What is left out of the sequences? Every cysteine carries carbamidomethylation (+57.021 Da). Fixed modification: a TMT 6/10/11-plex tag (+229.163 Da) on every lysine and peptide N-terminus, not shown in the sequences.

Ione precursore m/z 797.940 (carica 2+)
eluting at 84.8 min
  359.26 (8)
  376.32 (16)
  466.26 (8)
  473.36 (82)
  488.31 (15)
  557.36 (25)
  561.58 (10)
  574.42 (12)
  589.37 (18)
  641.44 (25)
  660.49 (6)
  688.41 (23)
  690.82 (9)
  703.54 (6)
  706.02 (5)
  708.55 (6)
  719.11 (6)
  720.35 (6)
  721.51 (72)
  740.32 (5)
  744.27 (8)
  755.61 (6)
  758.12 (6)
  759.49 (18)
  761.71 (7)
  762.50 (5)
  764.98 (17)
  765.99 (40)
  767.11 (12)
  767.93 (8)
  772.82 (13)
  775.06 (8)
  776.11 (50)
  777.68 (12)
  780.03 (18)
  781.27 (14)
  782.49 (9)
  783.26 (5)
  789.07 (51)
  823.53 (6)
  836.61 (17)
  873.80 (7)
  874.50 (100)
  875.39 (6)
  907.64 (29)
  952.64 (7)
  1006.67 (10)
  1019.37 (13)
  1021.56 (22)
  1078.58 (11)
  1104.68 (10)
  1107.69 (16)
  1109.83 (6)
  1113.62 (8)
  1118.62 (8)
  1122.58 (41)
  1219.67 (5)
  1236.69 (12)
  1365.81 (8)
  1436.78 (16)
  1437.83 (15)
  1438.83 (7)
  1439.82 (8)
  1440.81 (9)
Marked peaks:
359.26 → b1
376.32 → y1
473.36 → y2
488.31 → b2
557.36 → y3-NH3
574.42 → y3
589.37 → b3
660.49 → a4
688.41 → b4
703.54 → y4-H2O
721.51 → y4
759.49 → b5
789.07 → precursor-H2O++
836.61 → y5
874.50 → b6
875.39 → b6 iso1
907.64 → y6
1006.67 → y7
1021.56 → b7
1104.68 → b8-H2O
1107.69 → y8
1122.58 → b8
1236.69 → y9
Assignment: Q[+0.9840]ETVADFTPK (99%)
Elemental formula: C66[13C]8H117N13[15N]2O23
Monoisotopic mass: 1593.8656 Da
Intensity explained: 58%
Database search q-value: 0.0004
Protein: Pre-mRNA-processing factor 40 homolog A (PRPF40A, O75400)
Position in protein: 366-375
Observed mass: 1593.865 Da

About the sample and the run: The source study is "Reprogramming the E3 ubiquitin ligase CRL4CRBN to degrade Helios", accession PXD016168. Source species: Homo sapiens. Sample details: run type: fraction series; strain: Jurkat; material: cells; health: T-cell acute lymphoblastic leukemia cell line; time: 4 hours; tmt channels: vehicle (DMSO) x3, ALV1 1 µM, ALV2 1 µM; fraction: 21. Protease: trypsin. Spectra were recorded on Orbitrap Fusion Lumos using CID fragmentation. Fragment m/z values are accurate only to about 0.5.